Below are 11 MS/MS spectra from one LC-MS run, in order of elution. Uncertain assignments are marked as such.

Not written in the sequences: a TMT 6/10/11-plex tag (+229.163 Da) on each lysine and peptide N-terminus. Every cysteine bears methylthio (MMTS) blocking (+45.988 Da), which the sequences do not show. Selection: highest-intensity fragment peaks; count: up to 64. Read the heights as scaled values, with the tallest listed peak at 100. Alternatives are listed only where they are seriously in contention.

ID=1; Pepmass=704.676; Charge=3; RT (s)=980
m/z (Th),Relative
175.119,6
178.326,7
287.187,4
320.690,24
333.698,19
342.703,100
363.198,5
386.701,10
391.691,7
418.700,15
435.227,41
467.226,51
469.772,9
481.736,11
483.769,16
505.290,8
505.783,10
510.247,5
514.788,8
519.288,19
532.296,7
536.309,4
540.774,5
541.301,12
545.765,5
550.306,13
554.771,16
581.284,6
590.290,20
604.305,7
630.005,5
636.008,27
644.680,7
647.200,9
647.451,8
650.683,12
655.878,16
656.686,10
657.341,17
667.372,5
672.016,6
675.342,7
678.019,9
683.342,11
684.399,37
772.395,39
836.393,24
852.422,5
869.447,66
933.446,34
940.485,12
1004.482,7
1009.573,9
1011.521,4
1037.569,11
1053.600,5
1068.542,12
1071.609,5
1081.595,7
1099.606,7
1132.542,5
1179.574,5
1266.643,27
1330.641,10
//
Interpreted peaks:
m/z 175.119: y1 +R
m/z 363.198: y3 +ST
m/z 836.393: y8
m/z 418.700: y8++
m/z 933.446: y9 +P
m/z 467.226: y9++
m/z 1004.482: y10 +A
m/z 1132.542: y12 +GA
m/z 1330.641: y14 +PT
m/z 391.691: b4++
m/z 554.771: b8++
m/z 1179.574: b9 +A
m/z 590.290: b9++
m/z 604.305: y6-CH4SO
m/z 675.342: y7-CH4SO
m/z 772.395: y8-CH4SO
m/z 386.701: y8-CH4SO++
m/z 869.447: y9-CH4SO
m/z 435.227: y9-CH4SO++
m/z 940.485: y10-CH4SO
m/z 1011.521: y11-CH4SO
m/z 1068.542: y12-CH4SO
m/z 1266.643: y14-CH4SO
m/z 684.399: b4-H3PO4
m/z 342.703: b4-H3PO4++
m/z 481.736: b6-H2O++
m/z 510.247: b7-H2O++
m/z 505.783: b8-H3PO4++
m/z 545.765: b8-H2O++
m/z 1081.595: b9-H3PO4
m/z 541.301: b9-H3PO4++
m/z 581.284: b9-H2O++
m/z 672.016: parent-H3PO4+++
m/z 683.342: parent-CH4SO+++
Candidate: RNTT(+79.97)PTGAAPPAGM(+15.99)TSTR
Assignment confidence: fairly high
Other contenders: RNT(+79.97)TPTGAAPPAGM(+15.99)TSTR (very low)
Backbone bonds with an ion: 7 of 17
Source protein: Microtubule-associated protein 4 (Map4, P27546)

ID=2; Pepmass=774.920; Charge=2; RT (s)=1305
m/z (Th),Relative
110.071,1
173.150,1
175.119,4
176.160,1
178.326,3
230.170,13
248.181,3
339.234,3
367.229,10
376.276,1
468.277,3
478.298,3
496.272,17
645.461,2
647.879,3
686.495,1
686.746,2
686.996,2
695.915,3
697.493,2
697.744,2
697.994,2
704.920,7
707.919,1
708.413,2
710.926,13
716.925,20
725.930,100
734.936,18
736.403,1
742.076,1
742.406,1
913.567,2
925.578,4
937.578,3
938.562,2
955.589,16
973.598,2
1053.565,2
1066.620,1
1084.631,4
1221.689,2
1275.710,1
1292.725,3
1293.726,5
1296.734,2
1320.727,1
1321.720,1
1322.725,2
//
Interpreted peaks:
m/z 175.119: y1 +R
m/z 645.461: y3 +LK
m/z 1053.565: y7
m/z 367.229: b1 +H
m/z 496.272: b2 +E
m/z 955.589: y7-H3PO4
m/z 478.298: y7-H3PO4++
m/z 1084.631: y8-H3PO4
m/z 339.234: a1
m/z 468.277: a2
m/z 725.930: parent-H3PO4++
m/z 110.071: imm. H
m/z 230.170: whole tag
Candidate: HEPGS(+79.97)SLKR
Assignment confidence: low
Other contenders: HEPGSS(+79.97)LKR (low)

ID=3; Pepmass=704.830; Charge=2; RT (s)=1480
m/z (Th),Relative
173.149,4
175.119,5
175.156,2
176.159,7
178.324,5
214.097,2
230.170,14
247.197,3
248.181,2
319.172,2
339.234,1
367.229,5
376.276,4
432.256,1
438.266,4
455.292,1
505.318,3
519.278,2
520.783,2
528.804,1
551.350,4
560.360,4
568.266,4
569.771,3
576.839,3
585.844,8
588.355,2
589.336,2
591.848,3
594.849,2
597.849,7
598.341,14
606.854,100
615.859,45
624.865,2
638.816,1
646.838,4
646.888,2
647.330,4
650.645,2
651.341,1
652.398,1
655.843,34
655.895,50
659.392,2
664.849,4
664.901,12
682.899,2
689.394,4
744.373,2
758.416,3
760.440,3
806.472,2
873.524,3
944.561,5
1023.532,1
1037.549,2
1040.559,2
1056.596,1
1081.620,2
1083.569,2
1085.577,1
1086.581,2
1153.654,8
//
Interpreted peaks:
m/z 175.119: y1 +R
m/z 319.172: y3 +GS
m/z 432.256: y4 +I
m/z 689.394: y7 +GSI
m/z 758.416: y8-H3PO4
m/z 455.292: b2-H3PO4
m/z 655.843: parent-H3PO4++
m/z 230.170: whole tag
Candidate: S(+79.97)RS(+79.97)GSIIGSR
Assignment confidence: fairly high
Other contenders: S(+79.97)RSGS(+79.97)IIGSR (very low)
Backbone bonds with an ion: 4 of 9
Source protein: Serine/arginine-rich splicing factor 7 (Srsf7, Q8BL97)

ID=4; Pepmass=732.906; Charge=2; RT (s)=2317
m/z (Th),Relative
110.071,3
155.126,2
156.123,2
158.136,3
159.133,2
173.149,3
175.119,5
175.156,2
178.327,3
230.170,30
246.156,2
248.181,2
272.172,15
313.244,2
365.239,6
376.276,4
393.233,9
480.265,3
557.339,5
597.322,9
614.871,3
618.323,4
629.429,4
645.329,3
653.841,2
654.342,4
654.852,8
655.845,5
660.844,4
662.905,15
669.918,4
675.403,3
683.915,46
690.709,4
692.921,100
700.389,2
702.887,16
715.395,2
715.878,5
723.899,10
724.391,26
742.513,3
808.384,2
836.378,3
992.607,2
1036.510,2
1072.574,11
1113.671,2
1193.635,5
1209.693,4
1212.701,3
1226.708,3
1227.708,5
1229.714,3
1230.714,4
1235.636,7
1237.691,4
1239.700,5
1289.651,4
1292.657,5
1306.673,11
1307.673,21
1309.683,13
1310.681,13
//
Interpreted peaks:
m/z 175.119: y1 +R
m/z 272.172: y2 +P
m/z 629.429: y3 +K
m/z 742.513: y4 +L
m/z 1072.574: y6 +SY(+79.97)
m/z 393.233: b1 +Y
m/z 480.265: b2 +S
m/z 836.378: b4 +Y(+79.97)L
m/z 1193.635: b5 +K
m/z 597.322: b5++
m/z 365.239: a1
m/z 808.384: a4
m/z 683.915: parent-H3PO4++
m/z 723.899: parent-H2O++
m/z 724.391: parent-NH3++
m/z 230.170: whole tag
Candidate: YSY(+79.97)LKPR
Assignment confidence: high
Backbone bonds with an ion: 6 of 6
Source protein: ATP synthase F(0) complex subunit e, mitochondrial (Atp5me, Q06185)

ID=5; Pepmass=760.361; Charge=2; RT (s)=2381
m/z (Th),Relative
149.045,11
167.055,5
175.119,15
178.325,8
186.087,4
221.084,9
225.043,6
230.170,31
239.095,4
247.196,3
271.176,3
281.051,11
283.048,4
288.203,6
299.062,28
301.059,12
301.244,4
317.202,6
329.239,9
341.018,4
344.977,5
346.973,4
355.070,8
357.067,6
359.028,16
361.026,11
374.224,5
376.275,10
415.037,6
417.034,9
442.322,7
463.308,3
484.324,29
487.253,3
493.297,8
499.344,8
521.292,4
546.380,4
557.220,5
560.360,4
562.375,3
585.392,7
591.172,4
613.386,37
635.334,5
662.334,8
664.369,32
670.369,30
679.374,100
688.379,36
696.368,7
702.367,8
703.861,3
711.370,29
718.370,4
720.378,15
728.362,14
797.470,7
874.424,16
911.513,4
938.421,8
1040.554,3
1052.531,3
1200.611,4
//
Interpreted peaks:
m/z 175.119: y1 +R
m/z 288.203: y2 +I
m/z 484.324: y4 +PV
m/z 317.202: b1 +S
m/z 374.224: b2 +G
m/z 521.292: b3 +F
m/z 635.334: b5 +GG
m/z 271.176: y2-NH3
m/z 718.370: b6-CH4SO
m/z 938.421: b8-H3PO4
m/z 493.297: a3
m/z 711.370: parent-H3PO4++
m/z 728.362: parent-CH4SO++
m/z 230.170: whole tag
Candidate: SGFGGM(+15.99)SS(+79.97)PVIR
Assignment confidence: medium
Other contenders: SGFGGM(+15.99)S(+79.97)SPVIR (very low)
Source protein: Nuclear pore complex protein Nup107 (Nup107, Q8BH74)

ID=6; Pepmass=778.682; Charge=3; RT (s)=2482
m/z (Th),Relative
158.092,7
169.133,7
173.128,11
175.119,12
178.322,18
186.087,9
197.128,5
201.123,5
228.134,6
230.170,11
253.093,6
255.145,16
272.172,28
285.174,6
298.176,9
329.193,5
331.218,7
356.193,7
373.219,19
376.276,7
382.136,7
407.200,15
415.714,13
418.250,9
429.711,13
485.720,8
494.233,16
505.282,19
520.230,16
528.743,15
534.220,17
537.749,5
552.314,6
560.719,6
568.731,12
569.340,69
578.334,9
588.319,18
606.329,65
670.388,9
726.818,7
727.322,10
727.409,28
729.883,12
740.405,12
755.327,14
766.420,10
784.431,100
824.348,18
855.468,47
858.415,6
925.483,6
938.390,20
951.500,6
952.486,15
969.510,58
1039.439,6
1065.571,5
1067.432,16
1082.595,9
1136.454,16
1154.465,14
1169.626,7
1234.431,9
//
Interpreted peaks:
m/z 175.119: y1 +R
m/z 272.172: y2 +P
m/z 373.219: y3 +T
m/z 569.340: y5 +PV
m/z 285.174: y5++
m/z 670.388: y6 +T
m/z 727.409: y7 +G
m/z 784.431: y8 +G
m/z 855.468: y9 +A
m/z 969.510: y10 +N
m/z 1082.595: y11 +L
m/z 1169.626: y12 +S
m/z 331.218: b1 +T
m/z 418.250: b2 +S
m/z 505.282: b3 +S
m/z 606.329: b4 +T
m/z 755.327: b5 +C
m/z 158.092: y1-NH3
m/z 255.145: y2-NH3
m/z 356.193: y3-NH3
m/z 228.134: y4-NH3++
m/z 552.314: y5-NH3
m/z 766.420: y8-H2O
m/z 951.500: y10-H2O
m/z 952.486: y10-NH3
m/z 1065.571: y11-NH3
m/z 588.319: b4-H2O
m/z 824.348: b6-H3PO4
m/z 938.390: b7-H3PO4
m/z 1067.432: b8-H3PO4
m/z 1154.465: b9-H3PO4
m/z 1234.431: b9-H2O
m/z 578.334: a4
m/z 169.133: int(PV-CO)
m/z 173.128: int(SL-CO)
m/z 186.087: int(NA)
m/z 197.128: int(PV)
m/z 201.123: int(SL)
m/z 298.176: int(TPV)
m/z 230.170: whole tag
Candidate: TSSTCS(+79.97)NESLNAGGTPVTPR
Assignment confidence: high
Backbone bonds with an ion: 16 of 19
Source protein: TBC1 domain family member 4 (Tbc1d4, Q8BYJ6)

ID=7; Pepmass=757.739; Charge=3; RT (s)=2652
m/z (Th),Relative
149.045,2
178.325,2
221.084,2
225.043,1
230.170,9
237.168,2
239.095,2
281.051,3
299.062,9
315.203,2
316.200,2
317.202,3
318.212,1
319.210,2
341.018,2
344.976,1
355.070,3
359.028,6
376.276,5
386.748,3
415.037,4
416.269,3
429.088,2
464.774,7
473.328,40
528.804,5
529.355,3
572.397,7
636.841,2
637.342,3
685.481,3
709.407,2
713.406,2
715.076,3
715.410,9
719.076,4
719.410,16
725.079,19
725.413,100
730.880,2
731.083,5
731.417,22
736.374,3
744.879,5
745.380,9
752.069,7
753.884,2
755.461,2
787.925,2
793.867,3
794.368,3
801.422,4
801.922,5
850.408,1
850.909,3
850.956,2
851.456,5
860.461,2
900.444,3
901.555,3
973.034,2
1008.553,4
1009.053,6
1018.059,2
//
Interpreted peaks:
m/z 376.276: y1 +K
m/z 473.328: y2 +P
m/z 237.168: y2++
m/z 572.397: y3 +V
m/z 685.481: y4 +I
m/z 901.555: y6 +SE
m/z 317.202: b1 +S
m/z 416.269: b2 +V
m/z 529.355: b3 +I
m/z 386.748: b5++ +SR
m/z 793.867: b12++
m/z 850.408: b13++ +I
m/z 755.461: b5-NH3
m/z 464.774: b7-H3PO4++
m/z 528.804: b8-H3PO4++
m/z 636.841: b10-H3PO4++
m/z 744.879: b12-H3PO4++
m/z 801.422: b13-H3PO4++
m/z 850.956: b14-H3PO4++
m/z 725.079: parent-H3PO4+++
m/z 752.069: parent-NH3+++
m/z 230.170: whole tag
m/z 637.342: b10-H3PO4++ 13C
m/z 745.380: b12-H3PO4++ 13C
m/z 794.368: b12++ 13C
m/z 801.922: b13-H3PO4++ 13C
m/z 850.909: b13++ 13C
Candidate: SVISRSS(+79.97)QSESEIVPK
Assignment confidence: low
Other contenders: SVISRS(+79.97)SQSESEIVPK (low)
Source protein: HBS1-like protein (Hbs1l, Q69ZS7)

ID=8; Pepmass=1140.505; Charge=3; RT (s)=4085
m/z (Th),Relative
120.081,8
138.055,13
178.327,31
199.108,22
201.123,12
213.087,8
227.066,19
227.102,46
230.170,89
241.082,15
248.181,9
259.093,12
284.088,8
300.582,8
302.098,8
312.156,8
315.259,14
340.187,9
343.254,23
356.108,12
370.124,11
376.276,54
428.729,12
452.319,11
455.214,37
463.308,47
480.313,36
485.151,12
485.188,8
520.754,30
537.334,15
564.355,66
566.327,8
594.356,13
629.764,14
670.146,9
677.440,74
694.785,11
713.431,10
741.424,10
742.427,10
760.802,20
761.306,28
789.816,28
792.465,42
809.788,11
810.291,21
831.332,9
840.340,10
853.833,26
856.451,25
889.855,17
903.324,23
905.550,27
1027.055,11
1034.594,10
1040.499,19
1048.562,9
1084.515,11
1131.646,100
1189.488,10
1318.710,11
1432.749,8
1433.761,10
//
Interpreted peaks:
m/z 376.276: y1 +K
m/z 463.308: y2 +S
m/z 564.355: y3 +T
m/z 677.440: y4 +L
m/z 792.465: y5 +D
m/z 905.550: y6 +L
m/z 1034.594: y7 +E
m/z 1131.646: y8 +P
m/z 566.327: y8++
m/z 343.254: b1 +L
m/z 480.313: b2 +H
m/z 537.334: b3 +G
m/z 594.356: b4 +G
m/z 741.424: b5 +F
m/z 856.451: b6 +D
m/z 428.729: b6++
m/z 809.788: b12++
m/z 1040.499: b8-H3PO4
m/z 520.754: b8-H3PO4++
m/z 1189.488: b9-H3PO4
m/z 760.802: b12-H3PO4++
m/z 853.833: b14-H3PO4++
m/z 315.259: a1
m/z 452.319: a2
m/z 713.431: a5
m/z 199.108: int(EP-CO)
m/z 227.102: int(EP)
m/z 284.088: int(EDG-H2O)
m/z 302.098: int(EDG)
m/z 340.187: int(PEL)
m/z 455.214: int(PELD)
m/z 120.081: imm. F
m/z 230.170: whole tag
m/z 761.306: b12-H3PO4++ 13C
m/z 810.291: b12++ 13C
Candidate: LHGGFDS(+79.97)DCSEDGEALNGEPELDLTSK
Assignment confidence: high
Backbone bonds with an ion: 15 of 26
Source protein: GTP-binding protein 1 (Gtpbp1, O08582)

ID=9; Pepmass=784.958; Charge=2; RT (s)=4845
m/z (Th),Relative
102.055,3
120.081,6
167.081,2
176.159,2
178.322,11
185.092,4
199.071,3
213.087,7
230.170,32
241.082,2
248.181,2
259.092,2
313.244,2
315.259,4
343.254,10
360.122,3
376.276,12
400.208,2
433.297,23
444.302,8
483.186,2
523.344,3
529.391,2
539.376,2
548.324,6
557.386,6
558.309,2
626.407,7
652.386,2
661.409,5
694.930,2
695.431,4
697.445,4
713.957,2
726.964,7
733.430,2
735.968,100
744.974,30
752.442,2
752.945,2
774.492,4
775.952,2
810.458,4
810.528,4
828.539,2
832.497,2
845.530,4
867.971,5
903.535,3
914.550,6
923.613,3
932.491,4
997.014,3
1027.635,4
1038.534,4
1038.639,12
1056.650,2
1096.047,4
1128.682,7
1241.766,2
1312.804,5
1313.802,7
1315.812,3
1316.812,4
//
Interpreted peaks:
m/z 376.276: y1 +K
m/z 433.297: y2 +G
m/z 548.324: y3 +D
m/z 661.409: y4 +L
m/z 774.492: y5 +L
m/z 845.530: y6 +A
m/z 343.254: b1 +L
m/z 444.302: b2 +T
m/z 557.386: b3 +L
m/z 914.550: y7-H3PO4
m/z 1027.635: y8-H3PO4
m/z 1128.682: y9-H3PO4
m/z 539.376: b3-H2O
m/z 626.407: b4-H3PO4
m/z 697.445: b5-H3PO4
m/z 810.528: b6-H3PO4
m/z 923.613: b7-H3PO4
m/z 1038.639: b8-H3PO4
m/z 315.259: a1
m/z 529.391: a3
m/z 735.968: parent-H3PO4++
m/z 775.952: parent-H2O++
m/z 230.170: whole tag
Candidate: LTLS(+79.97)ALLDGK
Assignment confidence: low
Other contenders: LTLS(+79.97)ALIDGK (low)

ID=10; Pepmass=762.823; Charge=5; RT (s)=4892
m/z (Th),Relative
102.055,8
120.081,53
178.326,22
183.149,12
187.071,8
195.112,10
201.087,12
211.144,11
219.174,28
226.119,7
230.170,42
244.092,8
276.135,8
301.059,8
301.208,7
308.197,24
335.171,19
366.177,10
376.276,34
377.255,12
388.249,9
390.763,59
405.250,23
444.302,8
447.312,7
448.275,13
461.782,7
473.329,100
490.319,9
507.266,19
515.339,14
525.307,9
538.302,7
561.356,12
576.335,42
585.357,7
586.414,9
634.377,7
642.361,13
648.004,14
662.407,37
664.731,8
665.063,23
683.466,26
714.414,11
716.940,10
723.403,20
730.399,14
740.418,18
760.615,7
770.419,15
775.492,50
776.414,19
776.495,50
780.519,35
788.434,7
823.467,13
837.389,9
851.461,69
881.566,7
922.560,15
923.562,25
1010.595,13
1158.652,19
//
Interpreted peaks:
m/z 376.276: y1 +K
m/z 473.329: y2 +P
m/z 586.414: y3 +L
m/z 683.466: y4 +P
m/z 780.519: y5 +P
m/z 390.763: y5++
m/z 881.566: y6 +T
m/z 716.940: y11++
m/z 301.208: b1 +A
m/z 448.275: b2 +F
m/z 576.335: b3 +Q
m/z 723.403: b4 +F
m/z 851.461: b5 +Q
m/z 1158.652: b8 +PPL
m/z 823.467: a5
m/z 183.149: int(PL-CO)
m/z 195.112: int(PP)
m/z 211.144: int(PL)
m/z 226.119: int(QP)
m/z 276.135: int(FQ)
m/z 308.197: int(PPL)
m/z 405.250: int(PPLP)
m/z 120.081: imm. F
m/z 230.170: whole tag
Candidate: AFQFQPPLPPGT(+79.97)PPPLPQGTPPPLFTPPLPK
Assignment confidence: low
Other contenders: AFQFQPPLPPGTPPPLPQGT(+79.97)PPPLFTPPLPK (very low)
Source protein: Zinc finger CCHC domain-containing protein 8 (Zcchc8, Q9CYA6)

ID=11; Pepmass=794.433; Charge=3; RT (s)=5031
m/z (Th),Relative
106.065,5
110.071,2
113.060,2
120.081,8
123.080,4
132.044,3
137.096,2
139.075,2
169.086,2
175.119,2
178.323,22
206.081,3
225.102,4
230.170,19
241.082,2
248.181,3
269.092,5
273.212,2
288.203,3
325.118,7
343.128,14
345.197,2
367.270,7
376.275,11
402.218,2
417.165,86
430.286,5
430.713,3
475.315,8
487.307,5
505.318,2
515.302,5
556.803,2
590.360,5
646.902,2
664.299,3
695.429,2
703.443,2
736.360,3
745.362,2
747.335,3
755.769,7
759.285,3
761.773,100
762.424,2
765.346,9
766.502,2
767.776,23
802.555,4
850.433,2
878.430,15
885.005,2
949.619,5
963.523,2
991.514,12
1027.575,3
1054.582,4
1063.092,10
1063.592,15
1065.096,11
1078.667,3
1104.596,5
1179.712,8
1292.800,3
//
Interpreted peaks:
m/z 376.275: y1 +K
m/z 367.270: y2++ +K
m/z 345.197: b1 +D
m/z 402.218: b2 +G
m/z 515.302: b3 +I
m/z 664.299: b4 +C
m/z 765.346: b5 +T
m/z 878.430: b6 +L
m/z 991.514: b7 +L
m/z 1104.596: b8 +I
m/z 802.555: y3-H3PO4
m/z 949.619: y4-H3PO4
m/z 475.315: y4-H3PO4++
m/z 1078.667: y5-H3PO4
m/z 1179.712: y6-H3PO4
m/z 590.360: y6-H3PO4++
m/z 1292.800: y7-H3PO4
m/z 646.902: y7-H3PO4++
m/z 703.443: y8-H3PO4++
m/z 885.005: y11-H3PO4++
m/z 747.335: b5-H2O
m/z 487.307: a3
m/z 850.433: a6
m/z 963.523: a7
m/z 761.773: parent-H3PO4+++
m/z 120.081: imm. F
m/z 230.170: whole tag
Candidate: DGICTLLITEFS(+79.97)KK
Assignment confidence: high
Backbone bonds with an ion: 10 of 13
Source protein: Myomesin-1 (Myom1, Q62234)

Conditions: Sample origin: Mus musculus. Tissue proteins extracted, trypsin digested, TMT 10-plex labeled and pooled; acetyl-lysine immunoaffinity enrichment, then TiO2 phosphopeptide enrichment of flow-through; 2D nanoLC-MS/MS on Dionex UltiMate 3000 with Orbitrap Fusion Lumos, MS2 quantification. Experimental condition: strain: C57BL/6J; material: quadriceps muscle; extract: TiO2 phosphopeptide enrichment (acetyl-lysine flow-through); sex: male; mixed groups: young, aged, aged + Corylin, pooled reference. The protease used was trypsin. Instrument | Orbitrap Fusion Lumos.